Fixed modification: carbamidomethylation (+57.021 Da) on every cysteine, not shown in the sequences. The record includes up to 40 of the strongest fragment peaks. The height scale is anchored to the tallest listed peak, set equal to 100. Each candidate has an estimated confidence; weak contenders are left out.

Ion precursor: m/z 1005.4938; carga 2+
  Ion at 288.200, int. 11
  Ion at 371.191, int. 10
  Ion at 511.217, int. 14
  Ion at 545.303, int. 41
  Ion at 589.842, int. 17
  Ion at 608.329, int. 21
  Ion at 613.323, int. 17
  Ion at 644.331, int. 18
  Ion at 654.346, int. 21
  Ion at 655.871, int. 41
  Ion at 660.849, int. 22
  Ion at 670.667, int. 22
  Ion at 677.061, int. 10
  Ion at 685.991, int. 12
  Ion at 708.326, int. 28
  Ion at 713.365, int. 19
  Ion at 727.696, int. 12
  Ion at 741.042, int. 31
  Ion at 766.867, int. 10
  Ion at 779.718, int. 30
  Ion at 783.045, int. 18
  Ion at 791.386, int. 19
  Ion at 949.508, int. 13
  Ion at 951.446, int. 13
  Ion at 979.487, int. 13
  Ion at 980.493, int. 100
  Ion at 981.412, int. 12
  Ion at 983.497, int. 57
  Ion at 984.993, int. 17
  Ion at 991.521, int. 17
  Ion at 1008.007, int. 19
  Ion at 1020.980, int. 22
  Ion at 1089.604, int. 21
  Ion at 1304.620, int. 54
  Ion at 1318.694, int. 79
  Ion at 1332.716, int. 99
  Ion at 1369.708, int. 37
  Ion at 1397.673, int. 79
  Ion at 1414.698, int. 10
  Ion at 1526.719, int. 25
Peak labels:
951.45 → y9
1397.67 → y13
1526.72 → y14
371.19 → b3
613.32 → b5
1304.62 → b11-NH3
Interpretation: IQEIEPYSVFDESGAIGR - 60%

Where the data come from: Source organism: Cuniculiplasma divulgatum. Conditions of this sample: strain: S5 (JCM 30642T); material: cells; medium: modified DSMZ medium 88. Digested with trypsin.